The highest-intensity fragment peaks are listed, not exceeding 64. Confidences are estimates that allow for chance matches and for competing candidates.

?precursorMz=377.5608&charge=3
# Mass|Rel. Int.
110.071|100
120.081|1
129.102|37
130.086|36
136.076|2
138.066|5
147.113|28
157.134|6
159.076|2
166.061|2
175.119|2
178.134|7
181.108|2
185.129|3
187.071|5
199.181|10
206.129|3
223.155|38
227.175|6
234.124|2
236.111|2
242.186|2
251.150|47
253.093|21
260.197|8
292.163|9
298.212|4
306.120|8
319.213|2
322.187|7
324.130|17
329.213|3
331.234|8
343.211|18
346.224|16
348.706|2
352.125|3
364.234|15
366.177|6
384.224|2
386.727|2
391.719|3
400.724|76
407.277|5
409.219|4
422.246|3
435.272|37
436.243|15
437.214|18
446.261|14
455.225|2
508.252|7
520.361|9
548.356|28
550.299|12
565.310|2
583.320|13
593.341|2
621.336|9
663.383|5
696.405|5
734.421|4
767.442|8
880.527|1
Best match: HLLALHDALK
Match confidence: 0.85
Could also be: HLIALHDALK, 0.15
Modifications: none
Molecular formula: C52H87N15O13
Precursor error: -0.2 ppm
Cleavages seen: 8 of 9
Order not shown by the fragments: H1-L2
Fragment ions (first sequence): 147.113 y1 +K | 260.197 y2 +L | 331.234 y3 +A | 446.261 y4 +D | 583.320 y5 +H | 292.163 y5(2+) | 696.405 y6 +L | 348.706 y6(2+) | 767.442 y7 +A | 384.224 y7(2+) | 880.527 y8 +L | 251.150 b2 +HL | 364.234 b3 +L | 435.272 b4 +A | 548.356 b5 +L | 343.211 b6(2+) +H | 400.724 b7(2+) +D | 436.243 b8(2+) +A | 129.102 y1-H2O | 130.086 y1-NH3 | 242.186 y2-H2O | 565.310 y5-H2O | 346.224 b3-H2O | 391.719 b7-H2O(2+) | 223.155 a2 | 407.277 a4 | 520.361 a5 | 157.134 internal-LA-CO | 159.076 internal-DA-CO | 185.129 internal-LA | 187.071 internal-DA | 199.181 internal-LL-CO | 227.175 internal-LL | 253.093 internal-HD | 298.212 internal-LLA | 322.187 internal-ALH | 324.130 internal-HDA | 366.177 internal-LHD | 437.214 internal-ALHD | 110.071 Imm-H

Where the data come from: The study's record names Sulfurospirillum multivorans and Sulfurospirillum cavolei NBRC 109482. Sample conditions: material: cells; extract: crude extract, short SDS gel cleanup. Protein cleavage by trypsin. Which instrument and fragmentation? Orbitrap Fusion and HCD.